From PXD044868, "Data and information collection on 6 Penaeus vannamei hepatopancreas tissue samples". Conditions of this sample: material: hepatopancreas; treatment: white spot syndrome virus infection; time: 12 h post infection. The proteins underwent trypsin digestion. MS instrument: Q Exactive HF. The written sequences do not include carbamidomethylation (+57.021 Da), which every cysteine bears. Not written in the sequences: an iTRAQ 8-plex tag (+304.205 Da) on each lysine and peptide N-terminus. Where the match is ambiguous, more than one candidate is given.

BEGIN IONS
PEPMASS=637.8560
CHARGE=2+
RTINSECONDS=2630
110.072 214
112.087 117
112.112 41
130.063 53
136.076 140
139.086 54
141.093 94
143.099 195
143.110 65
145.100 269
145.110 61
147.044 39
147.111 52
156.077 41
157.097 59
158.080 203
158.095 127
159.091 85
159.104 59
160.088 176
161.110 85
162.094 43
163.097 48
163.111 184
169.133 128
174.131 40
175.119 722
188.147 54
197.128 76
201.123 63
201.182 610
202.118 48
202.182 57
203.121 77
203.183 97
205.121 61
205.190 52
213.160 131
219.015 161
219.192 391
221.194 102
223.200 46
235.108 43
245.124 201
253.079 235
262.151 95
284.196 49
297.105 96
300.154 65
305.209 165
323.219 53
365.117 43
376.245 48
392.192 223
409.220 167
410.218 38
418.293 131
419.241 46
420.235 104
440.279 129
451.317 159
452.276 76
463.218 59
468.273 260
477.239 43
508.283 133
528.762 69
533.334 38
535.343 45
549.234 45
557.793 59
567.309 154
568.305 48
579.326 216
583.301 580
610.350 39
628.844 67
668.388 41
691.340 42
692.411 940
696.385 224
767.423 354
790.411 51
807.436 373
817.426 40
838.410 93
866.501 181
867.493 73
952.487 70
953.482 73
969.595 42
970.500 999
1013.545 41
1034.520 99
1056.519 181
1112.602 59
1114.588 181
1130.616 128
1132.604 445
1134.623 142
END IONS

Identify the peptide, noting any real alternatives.
- YDLAVFSR (confidence 0.99)

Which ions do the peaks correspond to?
Imm-R-NH3 at 112.087, Imm-Y at 136.076, y1-NH3 at 158.095, y1 at 175.119, y2-NH3 at 245.124, y2 at 262.151, int(LAV) at 284.196, int(DLA) at 300.154, y3-NH3 at 392.192, y3 at 409.220, a1 at 440.279, b1 at 468.273, y4 at 508.283, y5 at 579.326, b2 at 583.301, precursor-H2O 2+ at 628.844, a3 at 668.388, y6 at 692.411, b3 at 696.385, b4 at 767.423, y7-NH3 at 790.411, y7 at 807.436, b5 at 866.501, b6 at 1013.545

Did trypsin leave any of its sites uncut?
Count: 0.

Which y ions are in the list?
y1, y2, y3, y4, y5, y6 and y7.